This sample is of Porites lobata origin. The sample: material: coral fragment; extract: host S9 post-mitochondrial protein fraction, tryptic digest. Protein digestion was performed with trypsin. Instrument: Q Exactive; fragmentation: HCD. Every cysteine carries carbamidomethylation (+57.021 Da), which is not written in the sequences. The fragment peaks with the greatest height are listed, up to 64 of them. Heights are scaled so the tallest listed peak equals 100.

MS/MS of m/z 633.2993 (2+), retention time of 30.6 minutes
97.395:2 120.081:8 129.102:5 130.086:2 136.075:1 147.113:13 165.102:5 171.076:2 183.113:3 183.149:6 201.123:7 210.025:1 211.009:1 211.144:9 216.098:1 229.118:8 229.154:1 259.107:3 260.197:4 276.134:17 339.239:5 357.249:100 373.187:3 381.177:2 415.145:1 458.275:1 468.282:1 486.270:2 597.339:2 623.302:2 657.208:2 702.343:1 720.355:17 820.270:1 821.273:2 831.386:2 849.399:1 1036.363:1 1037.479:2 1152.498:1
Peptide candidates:
1) IDSTEPPYSEK (99%)
Modified residues: none
Chemical formula: C55H84N12O22
Calculated monoisotopic mass: 1264.5823 Da
Mass error: +1.4 ppm
Explained intensity: 25%
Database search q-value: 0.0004
Species: Porites lobata
Fragment annotation: y1 +K 147.113, y5 623.302, y6 +P 720.355, y7 +E 849.399, y9 +ST 1037.479, y10 +D 1152.498, b2 +ID 229.118, y1-H2O 129.102, y1-NH3 130.086, y6-H2O 702.343, y7-H2O 831.386, a2 201.123, imm(Y) 136.075